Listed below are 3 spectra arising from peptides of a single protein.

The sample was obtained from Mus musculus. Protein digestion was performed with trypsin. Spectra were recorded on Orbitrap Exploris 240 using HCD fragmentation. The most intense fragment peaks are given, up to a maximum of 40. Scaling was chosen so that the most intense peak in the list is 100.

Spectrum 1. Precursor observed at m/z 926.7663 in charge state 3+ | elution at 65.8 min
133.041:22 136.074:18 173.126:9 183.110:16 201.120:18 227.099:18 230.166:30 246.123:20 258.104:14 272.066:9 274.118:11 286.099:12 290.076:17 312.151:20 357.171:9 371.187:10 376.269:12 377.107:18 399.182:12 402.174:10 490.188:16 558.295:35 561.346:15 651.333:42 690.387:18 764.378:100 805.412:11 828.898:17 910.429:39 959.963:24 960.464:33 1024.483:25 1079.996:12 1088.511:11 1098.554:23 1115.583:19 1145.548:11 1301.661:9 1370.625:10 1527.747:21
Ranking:
#1 LSEC(+57.02)LQEVYEPEWPGRDEANK(+229.16): 99%
Annotated peaks:
imm. C(cam) 133.04
imm. Y 136.07
a2 173.13
b2-H2O 183.11
b2 201.12
int(EP) 227.10
cleaved tag 230.17
int(C(+57.02)L-CO) 246.12
int(QE) 258.10
int(EC(+57.02)-H2O) 272.07
int(C(+57.02)L) 274.12
int(EC(+57.02)) 290.08
b3-H2O 312.15
int(QEV) 357.17
int(LQE) 371.19
y1 376.27
int(SEC(+57.02)) 377.11
int(C(+57.02)LQ) 402.17
b4 490.19
y8 2+ 558.30
y3 561.35
y9 2+ 651.33
y4 690.39
y11 2+ 764.38
y5 805.41
y12 2+ 828.90
y13 2+ 910.43
y14 2+ 959.96
y14 2+ isotope 960.46
y15 2+ 1024.48
y16-NH3 2+ 1080.00
y16 2+ 1088.51
y8-NH3 1098.55
y8 1115.58
y9 1301.66
y11 1527.75

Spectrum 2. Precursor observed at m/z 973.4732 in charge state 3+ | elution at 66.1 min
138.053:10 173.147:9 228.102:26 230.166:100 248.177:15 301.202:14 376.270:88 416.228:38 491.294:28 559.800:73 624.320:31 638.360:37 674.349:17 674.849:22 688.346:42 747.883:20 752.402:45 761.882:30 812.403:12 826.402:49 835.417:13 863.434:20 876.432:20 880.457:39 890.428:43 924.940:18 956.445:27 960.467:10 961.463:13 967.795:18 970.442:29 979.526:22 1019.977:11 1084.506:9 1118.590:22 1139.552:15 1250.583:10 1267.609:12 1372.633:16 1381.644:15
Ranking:
#1 (+229.16)-ADETK(+229.16)DEQFEQC(+57.02)VQNFN(+0.98)K(+229.16): 99%
Annotated peaks:
cleaved tag 230.17
b1 301.20
y1 376.27
b2 416.23
y2 491.29
b6 2+ 559.80
b7 2+ 624.32
y3 638.36
b8 2+ 688.35
y4 752.40
b9 2+ 761.88
b10 2+ 826.40
y5-NH3 863.43
y5 880.46
b11 2+ 890.43
parent-NH3 3+ 967.80
b12 2+ 970.44
y6 979.53
b13 2+ 1019.98
b6 1118.59
y7 1139.55
y8-NH3 1250.58
y8 1267.61

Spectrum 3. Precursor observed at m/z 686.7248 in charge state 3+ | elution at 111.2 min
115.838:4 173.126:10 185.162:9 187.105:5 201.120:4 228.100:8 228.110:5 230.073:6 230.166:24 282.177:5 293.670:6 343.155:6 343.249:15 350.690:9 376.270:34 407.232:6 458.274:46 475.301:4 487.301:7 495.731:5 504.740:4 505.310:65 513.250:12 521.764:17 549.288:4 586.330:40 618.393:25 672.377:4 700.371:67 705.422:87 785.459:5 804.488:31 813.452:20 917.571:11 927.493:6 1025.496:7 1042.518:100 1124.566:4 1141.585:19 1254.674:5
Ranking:
#1 (+229.16)-LN(+0.98)QNLNDVLVSLEK(+229.16): 99%
Annotated peaks:
int(SL-CO) 173.13
int(VS) 187.11
int(SL) 201.12
int(ND) 230.07
cleaved tag 230.17
int(LND) 343.16
b1 343.25
y1 376.27
b2 458.27
y2-H2O 487.30
y2 505.31
b3 586.33
y3 618.39
a4 672.38
b4 700.37
y4 705.42
a5 785.46
y5 804.49
b5 813.45
y6 917.57
b6 927.49
b7-NH3 1025.50
b7 1042.52
b8-NH3 1124.57
b8 1141.59
b9 1254.67

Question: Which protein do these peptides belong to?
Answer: Myc box-dependent-interacting protein 1 (Bin1, O08539).

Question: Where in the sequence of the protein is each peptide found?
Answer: ADETKDEQFEQCVQNFNK (36-53), LSECLQEVYEPEWPGRDEANK (82-102), LNQNLNDVLVSLEK (259-272).

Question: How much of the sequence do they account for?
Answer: A total of 53 of 588 residues (9%).